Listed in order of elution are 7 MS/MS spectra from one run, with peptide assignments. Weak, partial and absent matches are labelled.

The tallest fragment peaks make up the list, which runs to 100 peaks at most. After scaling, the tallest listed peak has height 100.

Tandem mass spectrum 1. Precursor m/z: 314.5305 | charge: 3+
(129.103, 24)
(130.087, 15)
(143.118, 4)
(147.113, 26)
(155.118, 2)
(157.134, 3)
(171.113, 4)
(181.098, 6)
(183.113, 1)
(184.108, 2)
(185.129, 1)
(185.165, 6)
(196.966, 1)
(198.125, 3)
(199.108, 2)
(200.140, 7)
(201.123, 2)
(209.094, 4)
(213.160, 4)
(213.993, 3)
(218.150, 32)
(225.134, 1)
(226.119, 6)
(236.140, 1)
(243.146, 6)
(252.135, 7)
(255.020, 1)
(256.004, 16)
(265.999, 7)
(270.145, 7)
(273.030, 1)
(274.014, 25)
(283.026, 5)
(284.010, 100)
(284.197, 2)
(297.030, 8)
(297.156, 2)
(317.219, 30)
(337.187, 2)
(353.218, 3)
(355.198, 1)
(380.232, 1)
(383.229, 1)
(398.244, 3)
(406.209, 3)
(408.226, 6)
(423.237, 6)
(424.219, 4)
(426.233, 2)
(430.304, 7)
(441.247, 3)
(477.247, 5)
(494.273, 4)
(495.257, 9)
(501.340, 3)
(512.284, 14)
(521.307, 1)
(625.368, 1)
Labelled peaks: 147.11: y1+ +K | 218.15: y2+ +A | 317.22: y3+ +V | 430.30: y4+ +I | 501.34: y5+ +A | 243.15: b2+ +NK | 441.25: b4+ +PT | 512.28: b5+ +A | 625.37: b6+ +I | 398.24: b8++ +VA | 129.10: y1-H2O+ | 130.09: y1-NH3+ | 200.14: y2-H2O+ | 201.12: y2-NH3+ | 225.13: b2-H2O+ | 226.12: b2-NH3+ | 423.24: b4-H2O+ | 424.22: b4-NH3+ | 494.27: b5-H2O+ | 495.26: b5-NH3+ | 252.14: int(PTA-H2O) | 270.15: int(PTA) | 284.20: int(AIV) | 383.23: int(PTAI)
Top candidate: NKPTAIVAK
Reliability: 0.99
Alternatives: none found
Molecular formula: C42H76N12O12 | Cleavages seen: 6 of 8 | Precursor neutral mass: 940.570 Da

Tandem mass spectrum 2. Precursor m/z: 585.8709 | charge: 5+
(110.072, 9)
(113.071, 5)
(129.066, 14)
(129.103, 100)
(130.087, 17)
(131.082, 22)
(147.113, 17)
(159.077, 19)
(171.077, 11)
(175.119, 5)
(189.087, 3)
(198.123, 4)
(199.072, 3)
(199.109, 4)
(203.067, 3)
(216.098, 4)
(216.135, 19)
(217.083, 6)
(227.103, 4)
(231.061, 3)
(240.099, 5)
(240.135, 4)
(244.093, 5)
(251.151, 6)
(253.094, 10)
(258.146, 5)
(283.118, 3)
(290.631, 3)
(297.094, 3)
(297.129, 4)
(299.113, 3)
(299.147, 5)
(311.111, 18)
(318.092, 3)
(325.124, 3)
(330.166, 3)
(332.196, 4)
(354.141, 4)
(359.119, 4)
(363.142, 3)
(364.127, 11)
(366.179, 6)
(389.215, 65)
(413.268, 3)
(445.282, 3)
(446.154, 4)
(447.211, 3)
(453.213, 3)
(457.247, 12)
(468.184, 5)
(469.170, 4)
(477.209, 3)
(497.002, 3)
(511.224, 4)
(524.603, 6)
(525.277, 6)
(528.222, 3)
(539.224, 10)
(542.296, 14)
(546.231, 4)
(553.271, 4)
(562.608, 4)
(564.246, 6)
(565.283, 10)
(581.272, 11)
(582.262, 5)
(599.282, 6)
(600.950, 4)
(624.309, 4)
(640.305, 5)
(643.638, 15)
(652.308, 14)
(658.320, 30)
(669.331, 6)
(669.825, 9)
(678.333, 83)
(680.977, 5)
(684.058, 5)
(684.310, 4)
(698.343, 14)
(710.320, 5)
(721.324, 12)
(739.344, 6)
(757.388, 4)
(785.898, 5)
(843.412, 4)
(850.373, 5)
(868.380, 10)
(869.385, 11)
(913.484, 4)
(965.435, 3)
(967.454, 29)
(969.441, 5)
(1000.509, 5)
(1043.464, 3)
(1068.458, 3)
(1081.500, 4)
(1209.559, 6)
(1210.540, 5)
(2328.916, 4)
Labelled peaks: 147.11: y1+ +K | 332.20: y3+ +GQ | 389.22: y4+ +G | 658.32: y7+ +PGD | 757.39: y8+ +V | 913.48: y9+ +R | 457.25: y9++ | 565.28: y11++ +TD | 678.33: y13++ +PE | 785.90: y15++ +SK | 843.41: y16++ +D | 562.61: y16+++ | 600.95: y17+++ +D | 643.64: y19+++ +GA | 159.08: b2+ +AS | 539.22: b5+ +QDH | 652.31: b6+ +L | 739.34: b7+ +S | 868.38: b8+ +E | 129.10: y1-H2O+ | 130.09: y1-NH3+ | 258.15: y2-NH3+ | 640.31: y7-H2O+ | 669.33: y13-H2O++ | 669.83: y13-NH3++ | 721.32: b7-H2O+ | 850.37: b8-H2O+ | 131.08: a2+ | 511.22: a5+ | 624.31: a6+ | 582.26: parent-NH3^5 | 129.07: int(GA) | 189.09: int(SE-CO) | 198.12: int(SK-H2O) | 199.07: int(SE-H2O) | 199.11: int(PE-CO) | 203.07: int(DS) | 216.10: int(SQ) | 216.14: int(SK) | 217.08: int(SE) | 227.10: int(PE) | 231.06: int(DD) | 244.09: int(QD) | 251.15: int(HL) | 253.09: int(DH) | 318.09: int(DDS) | 330.17: int(LSE) | 359.12: int(GADD) | 366.18: int(DHL) | 453.21: int(DHLS) | 468.18: int(SQDH) | 599.28: int(PETDR) | 110.07: imm H | 869.39: b8+ iso1
Top candidate: ASQDHLSEQGADDSKPETDRVPGDGGQK picked at isotope +1
Reliability: 0.90
Alternatives: none found
Molecular formula: C117H186N38O50 | Cleavages seen: 17 of 27 | Precursor neutral mass: 2924.318 Da (M+1 peak)

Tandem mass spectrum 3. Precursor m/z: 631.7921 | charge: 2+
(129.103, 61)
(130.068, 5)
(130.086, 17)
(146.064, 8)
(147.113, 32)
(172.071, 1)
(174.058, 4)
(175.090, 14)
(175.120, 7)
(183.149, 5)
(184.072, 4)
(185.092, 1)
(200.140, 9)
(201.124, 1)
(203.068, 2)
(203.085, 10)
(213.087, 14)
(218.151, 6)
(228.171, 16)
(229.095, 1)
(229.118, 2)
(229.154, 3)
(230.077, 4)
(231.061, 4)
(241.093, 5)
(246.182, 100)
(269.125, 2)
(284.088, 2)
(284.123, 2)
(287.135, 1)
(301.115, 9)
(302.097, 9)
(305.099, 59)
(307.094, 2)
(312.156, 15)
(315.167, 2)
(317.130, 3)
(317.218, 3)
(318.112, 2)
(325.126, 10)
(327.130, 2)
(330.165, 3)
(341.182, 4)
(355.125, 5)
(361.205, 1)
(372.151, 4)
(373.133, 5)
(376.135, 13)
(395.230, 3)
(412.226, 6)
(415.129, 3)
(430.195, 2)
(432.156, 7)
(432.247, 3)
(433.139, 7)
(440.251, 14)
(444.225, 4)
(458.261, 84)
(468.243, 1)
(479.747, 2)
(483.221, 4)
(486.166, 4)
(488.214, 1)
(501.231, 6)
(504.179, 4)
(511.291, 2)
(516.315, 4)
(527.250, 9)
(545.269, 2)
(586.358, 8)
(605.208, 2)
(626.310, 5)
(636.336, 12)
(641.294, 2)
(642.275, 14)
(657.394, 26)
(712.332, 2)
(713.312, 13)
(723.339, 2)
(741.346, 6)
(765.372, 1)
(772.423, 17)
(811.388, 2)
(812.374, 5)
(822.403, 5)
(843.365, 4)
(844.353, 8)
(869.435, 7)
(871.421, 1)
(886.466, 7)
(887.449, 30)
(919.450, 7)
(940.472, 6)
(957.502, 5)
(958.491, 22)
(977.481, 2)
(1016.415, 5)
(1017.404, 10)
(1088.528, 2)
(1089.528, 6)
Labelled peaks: 147.11: y1+ +K | 246.18: y2+ +V | 361.21: y3+ +D | 458.26: y4+ +P | 586.36: y5+ +K | 657.39: y6+ +A | 772.42: y7+ +D | 886.47: y8+ +N | 957.50: y9+ +A | 1017.40: b9+ | 129.10: y1-H2O+ | 130.09: y1-NH3+ | 228.17: y2-H2O+ | 229.15: y2-NH3+ | 440.25: y4-H2O+ | 869.44: y8-NH3+ | 940.47: y9-NH3+ | 301.12: int(AND) | 312.16: int(PDV) | 315.17: int(DAK) | 317.13: int(MAN) | 341.18: int(KPD) | 372.15: int(ANDA) | 432.16: int(MAND)
Top candidate: (carb)-MMANDAKPDVK
Reliability: 0.90
Alternatives: none found
Molecular formula: C51H87N15O18S2 | Cleavages seen: 9 of 10 | Precursor neutral mass: 1261.570 Da

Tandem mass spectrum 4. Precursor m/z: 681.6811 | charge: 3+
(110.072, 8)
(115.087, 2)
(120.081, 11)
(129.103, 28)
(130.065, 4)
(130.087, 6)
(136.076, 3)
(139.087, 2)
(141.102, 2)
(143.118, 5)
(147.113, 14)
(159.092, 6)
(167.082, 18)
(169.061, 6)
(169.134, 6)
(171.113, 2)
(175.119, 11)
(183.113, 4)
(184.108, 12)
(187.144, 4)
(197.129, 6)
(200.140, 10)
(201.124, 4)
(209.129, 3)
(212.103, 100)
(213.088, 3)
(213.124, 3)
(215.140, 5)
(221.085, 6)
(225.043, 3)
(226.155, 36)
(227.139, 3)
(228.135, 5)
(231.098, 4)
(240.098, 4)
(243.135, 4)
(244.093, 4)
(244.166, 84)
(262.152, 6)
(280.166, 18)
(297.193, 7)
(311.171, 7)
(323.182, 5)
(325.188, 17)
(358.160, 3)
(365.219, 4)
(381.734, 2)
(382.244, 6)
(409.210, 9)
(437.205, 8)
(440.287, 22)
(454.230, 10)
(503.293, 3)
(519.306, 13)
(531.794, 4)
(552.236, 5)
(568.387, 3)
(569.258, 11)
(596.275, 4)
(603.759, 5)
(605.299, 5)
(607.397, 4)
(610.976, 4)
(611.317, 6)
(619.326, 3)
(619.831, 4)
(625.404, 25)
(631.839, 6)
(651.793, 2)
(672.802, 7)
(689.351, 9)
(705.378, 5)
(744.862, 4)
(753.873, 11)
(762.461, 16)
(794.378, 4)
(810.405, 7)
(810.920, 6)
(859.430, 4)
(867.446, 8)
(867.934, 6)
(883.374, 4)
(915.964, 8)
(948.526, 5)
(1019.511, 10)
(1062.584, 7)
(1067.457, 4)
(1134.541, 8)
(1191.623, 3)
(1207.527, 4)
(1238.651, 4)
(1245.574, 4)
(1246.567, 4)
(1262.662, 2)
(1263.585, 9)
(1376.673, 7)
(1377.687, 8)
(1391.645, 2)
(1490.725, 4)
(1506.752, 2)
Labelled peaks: 147.11: y1+ +K | 244.17: y2+ +P | 440.29: y4+ +PV | 568.39: y5+ +K | 625.40: y6+ +G | 762.46: y7+ +H | 381.73: y7++ | 948.53: y8+ +W | 1062.58: y9+ +N | 531.79: y9++ | 1191.62: y10+ +E | 1262.66: y11+ +A | 631.84: y11++ | 1377.69: y12+ +D | 689.35: y12++ | 1506.75: y13+ +E | 753.87: y13++ | 810.41: y14++ +I | 867.45: y15++ +N | 915.96: y16++ +P | 610.98: y16+++ | 213.12: b2+ +(ac)-GI | 129.10: y1-H2O+ | 130.09: y1-NH3+ | 226.16: y2-H2O+ | 227.14: y2-NH3+ | 744.86: y13-H2O++ | 1263.59: b11-H2O+ | 323.18: int(HGK) | 325.19: int(IPN) | 358.16: int(IED) | 382.24: int(GKPV) | 454.23: int(PNIE) | 569.26: int(PNIED) | 110.07: imm H | 159.09: imm W
Top candidate: (ac)-GIPNIEDAENWHGKPVPK
Reliability: 0.99
Alternatives: none found
Molecular formula: C92H139N25O28 | Cleavages seen: 15 of 17 | Precursor neutral mass: 2042.021 Da

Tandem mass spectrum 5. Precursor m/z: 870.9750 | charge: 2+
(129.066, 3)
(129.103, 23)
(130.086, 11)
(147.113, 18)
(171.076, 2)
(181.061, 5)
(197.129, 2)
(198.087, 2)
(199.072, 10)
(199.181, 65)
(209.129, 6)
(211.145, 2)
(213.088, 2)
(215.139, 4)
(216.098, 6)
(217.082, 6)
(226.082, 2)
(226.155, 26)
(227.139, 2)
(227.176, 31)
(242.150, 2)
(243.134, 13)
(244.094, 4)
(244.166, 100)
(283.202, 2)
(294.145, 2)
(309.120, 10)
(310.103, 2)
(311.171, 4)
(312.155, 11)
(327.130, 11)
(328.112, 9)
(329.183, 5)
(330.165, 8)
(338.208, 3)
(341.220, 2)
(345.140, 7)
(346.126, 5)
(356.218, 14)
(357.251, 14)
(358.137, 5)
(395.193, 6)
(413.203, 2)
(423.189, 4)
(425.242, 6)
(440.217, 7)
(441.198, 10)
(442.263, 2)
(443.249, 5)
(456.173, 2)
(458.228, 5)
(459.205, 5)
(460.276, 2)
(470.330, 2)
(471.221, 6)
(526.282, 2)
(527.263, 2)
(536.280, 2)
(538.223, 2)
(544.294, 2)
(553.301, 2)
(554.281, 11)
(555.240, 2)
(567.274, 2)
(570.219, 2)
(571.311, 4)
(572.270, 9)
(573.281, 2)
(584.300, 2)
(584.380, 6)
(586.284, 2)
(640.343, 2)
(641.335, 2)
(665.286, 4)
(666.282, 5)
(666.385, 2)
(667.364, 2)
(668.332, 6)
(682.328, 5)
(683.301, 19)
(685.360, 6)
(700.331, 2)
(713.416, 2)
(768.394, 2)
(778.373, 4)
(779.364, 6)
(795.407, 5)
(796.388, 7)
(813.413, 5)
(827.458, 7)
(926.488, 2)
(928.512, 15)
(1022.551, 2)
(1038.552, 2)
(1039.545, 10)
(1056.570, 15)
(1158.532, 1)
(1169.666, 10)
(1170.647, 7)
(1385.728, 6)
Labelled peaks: 147.11: y1+ +K | 244.17: y2+ +P | 357.25: y3+ +I | 470.33: y4+ +L | 584.38: y5+ +N | 713.42: y6+ +E | 827.46: y7+ +N | 928.51: y8+ +T | 1056.57: y9+ +Q | 1169.67: y10+ +I | 227.18: b2+ +LI | 356.22: b3+ +E | 443.25: b4+ +S | 571.31: b5+ +Q | 129.10: y1-H2O+ | 130.09: y1-NH3+ | 226.16: y2-H2O+ | 227.14: y2-NH3+ | 1038.55: y9-H2O+ | 1039.55: y9-NH3+ | 640.34: y11-H2O++ | 338.21: b3-H2O+ | 425.24: b4-H2O+ | 553.30: b5-H2O+ | 554.28: b5-NH3+ | 666.39: b6-H2O+ | 667.36: b6-NH3+ | 199.18: a2+ | 198.09: int(SQ-H2O) | 199.07: int(ES-H2O) | 211.15: int(IP) | 215.14: int(IE-CO) | 216.10: int(SQ) | 217.08: int(ES) | 226.08: int(NE-H2O) | 242.15: int(QI) | 243.13: int(IE) | 244.09: int(NE) | 311.17: int(SQI-H2O) | 312.16: int(IES-H2O) | 327.13: int(ESQ-H2O) | 329.18: int(SQI) | 330.17: int(IES) | 341.22: int(NLI) | 345.14: int(ESQ) | 358.14: int(NEN) | 458.23: int(IESQ) | 471.22: int(NENL)
Top candidate: LIESQIQTNENLIPK picked at isotope +1
Reliability: 0.45
Alternatives: LIESQ(deam)IQTNENLIPK (prob. 0.35); LIESQIQ(deam)TNENLIPK (prob. 0.10)
Precursor neutral mass: 1739.935 Da (M+1 peak)

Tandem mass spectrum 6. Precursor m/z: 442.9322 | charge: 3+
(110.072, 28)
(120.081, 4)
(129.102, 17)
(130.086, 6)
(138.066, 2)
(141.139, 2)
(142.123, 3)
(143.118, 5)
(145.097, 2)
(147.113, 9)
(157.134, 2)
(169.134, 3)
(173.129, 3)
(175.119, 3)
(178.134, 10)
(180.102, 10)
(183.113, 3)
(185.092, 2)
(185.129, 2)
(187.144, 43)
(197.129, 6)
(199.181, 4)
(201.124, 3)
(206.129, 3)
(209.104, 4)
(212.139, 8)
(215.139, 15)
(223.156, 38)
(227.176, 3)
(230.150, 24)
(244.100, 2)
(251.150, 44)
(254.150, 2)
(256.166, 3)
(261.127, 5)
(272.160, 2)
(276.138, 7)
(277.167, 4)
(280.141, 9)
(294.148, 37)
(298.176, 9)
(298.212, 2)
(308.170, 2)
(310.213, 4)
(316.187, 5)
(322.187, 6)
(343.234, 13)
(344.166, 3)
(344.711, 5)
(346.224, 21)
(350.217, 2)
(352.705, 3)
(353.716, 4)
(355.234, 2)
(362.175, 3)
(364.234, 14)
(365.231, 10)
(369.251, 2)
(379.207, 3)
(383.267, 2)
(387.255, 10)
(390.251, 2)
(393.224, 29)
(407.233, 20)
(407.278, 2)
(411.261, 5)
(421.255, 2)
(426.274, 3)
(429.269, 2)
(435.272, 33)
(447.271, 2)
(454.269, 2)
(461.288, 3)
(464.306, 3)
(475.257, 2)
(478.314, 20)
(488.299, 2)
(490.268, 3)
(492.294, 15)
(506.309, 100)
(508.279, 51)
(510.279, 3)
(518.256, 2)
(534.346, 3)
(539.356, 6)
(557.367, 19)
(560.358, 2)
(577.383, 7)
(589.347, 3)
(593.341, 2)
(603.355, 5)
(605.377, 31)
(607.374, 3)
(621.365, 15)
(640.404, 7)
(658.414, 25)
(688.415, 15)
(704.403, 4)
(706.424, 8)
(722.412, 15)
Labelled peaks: 147.11: y1+ +K | 294.15: y2+ +M(ox) | 407.23: y3+ +L | 508.28: y4+ +T | 621.37: y5+ +L | 722.41: y6+ +T | 251.15: b2+ +HI | 364.23: b3+ +I | 435.27: b4+ +A | 506.31: b5+ +A | 605.38: b6+ +V | 706.42: b7+ +T | 353.72: b7++ | 129.10: y1-H2O+ | 130.09: y1-NH3+ | 230.15: y2-CH4SO+ | 276.14: y2-H2O+ | 343.23: y3-CH4SO+ | 490.27: y4-H2O+ | 557.37: y5-CH4SO+ | 603.36: y5-H2O+ | 658.41: y6-CH4SO+ | 704.40: y6-H2O+ | 352.71: y6-H2O++ | 346.22: b3-H2O+ | 488.30: b5-H2O+ | 688.42: b7-H2O+ | 344.71: b7-H2O++ | 223.16: a2+ | 407.28: a4+ | 478.31: a5+ | 577.38: a6+ | 157.13: int(IA-CO) | 173.13: int(VT-CO) | 183.11: int(VT-H2O) | 185.13: int(IA) | 187.14: int(TL-CO) | 197.13: int(TL-H2O) | 199.18: int(II-CO) | 201.12: int(VT) | 215.14: int(TL) | 227.18: int(II) | 254.15: int(AVT-H2O) | 256.17: int(IAA) | 261.13: int(LM(ox)) | 272.16: int(AVT) | 298.18: int(TLT-H2O) | 298.21: int(IIA) | 316.19: int(TLT) | 344.17: int(TLM(ox)-H2O) | 355.23: int(IAAV) | 362.18: int(TLM(ox)) | 369.25: int(IIAA) | 429.27: int(TLTL) | 475.26: int(LTLM(ox)) | 110.07: imm H
Top candidate: HIIAAVTLTLM(ox)K
Reliability: 0.99
Alternatives: none found
Molecular formula: C60H107N15O16S | Cleavages seen: 10 of 11 | Precursor neutral mass: 1325.775 Da

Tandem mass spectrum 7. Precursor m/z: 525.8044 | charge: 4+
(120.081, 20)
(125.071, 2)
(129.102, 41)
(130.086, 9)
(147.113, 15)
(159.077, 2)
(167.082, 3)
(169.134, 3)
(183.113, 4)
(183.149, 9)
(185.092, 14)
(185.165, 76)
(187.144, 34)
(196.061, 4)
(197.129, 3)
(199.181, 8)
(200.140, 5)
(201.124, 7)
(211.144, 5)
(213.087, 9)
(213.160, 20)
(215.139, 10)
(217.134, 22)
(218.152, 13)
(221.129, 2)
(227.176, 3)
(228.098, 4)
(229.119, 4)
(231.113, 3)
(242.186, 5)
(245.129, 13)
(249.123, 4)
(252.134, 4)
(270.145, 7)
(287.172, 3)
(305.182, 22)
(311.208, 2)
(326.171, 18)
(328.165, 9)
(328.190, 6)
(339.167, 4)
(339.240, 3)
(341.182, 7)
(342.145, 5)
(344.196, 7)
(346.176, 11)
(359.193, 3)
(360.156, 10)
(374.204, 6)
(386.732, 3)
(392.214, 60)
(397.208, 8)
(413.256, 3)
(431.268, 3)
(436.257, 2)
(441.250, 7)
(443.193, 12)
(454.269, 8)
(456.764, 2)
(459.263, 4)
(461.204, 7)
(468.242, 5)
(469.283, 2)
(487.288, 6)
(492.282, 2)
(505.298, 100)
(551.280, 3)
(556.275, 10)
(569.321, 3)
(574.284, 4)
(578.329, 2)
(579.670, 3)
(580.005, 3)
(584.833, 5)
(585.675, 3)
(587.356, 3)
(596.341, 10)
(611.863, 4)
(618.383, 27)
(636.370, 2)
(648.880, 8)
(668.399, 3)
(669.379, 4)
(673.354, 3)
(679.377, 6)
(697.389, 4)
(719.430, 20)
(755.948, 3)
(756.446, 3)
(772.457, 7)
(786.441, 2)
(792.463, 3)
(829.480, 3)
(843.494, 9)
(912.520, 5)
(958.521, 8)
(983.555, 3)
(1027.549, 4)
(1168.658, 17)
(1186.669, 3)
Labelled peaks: 147.11: y1+ +K | 218.15: y2+ +A | 305.18: y3+ +S | 392.21: y4+ +S | 505.30: y5+ +I | 618.38: y6+ +I | 719.43: y7+ +T | 1186.67: y12+ | 213.16: b2+ +VI | 328.19: b3+ +D | 673.35: b6+ +PFT | 786.44: b7+ +I | 129.10: y1-H2O+ | 130.09: y1-NH3+ | 200.14: y2-H2O+ | 201.12: y2-NH3+ | 287.17: y3-H2O+ | 374.20: y4-H2O+ | 487.29: y5-H2O+ | 772.46: y8-H2O+ | 386.73: y8-H2O++ | 843.49: y9-H2O+ | 958.52: y10-H2O+ | 1168.66: y12-H2O+ | 584.83: y12-H2O++ | 648.88: y13-H2O++ | 755.95: y15-H2O++ | 829.48: y16-H2O++ | 185.17: a2+ | 159.08: int(SA) | 183.15: int(PL-CO) | 185.09: int(DP-CO) | 187.14: int(TI-CO) | 197.13: int(TI-H2O) | 199.18: int(II-CO) | 211.14: int(PL) | 213.09: int(DP) | 215.14: int(TI) | 217.13: int(PF-CO) | 221.13: int(FT-CO) | 227.18: int(II) | 229.12: int(ID) | 231.11: int(FT-H2O) | 242.19: int(IK) | 245.13: int(PF) | 249.12: int(FT) | 326.17: int(IDP) | 328.17: int(PFT-H2O) | 339.24: int(IKP) | 346.18: int(PFT) | 359.19: int(ISSA) | 360.16: int(DPF) | 397.21: int(PLDA) | 454.27: int(KPLD) | 459.26: int(PFTI) | 461.20: int(DPFT) | 468.24: int(PLDAA) | 587.36: int(PFTIK) | 120.08: imm F | 756.45: y15-H2O++ iso1
Top candidate: VIDPFTIKPLDAATIISSAK
Reliability: 0.99
Alternatives: none found
Molecular formula: C97H162N22O29 | Cleavages seen: 12 of 19 | Precursor neutral mass: 2099.188 Da

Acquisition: Derived from Homo sapiens. Digestion protease: trypsin. Ions fragmented via HCD.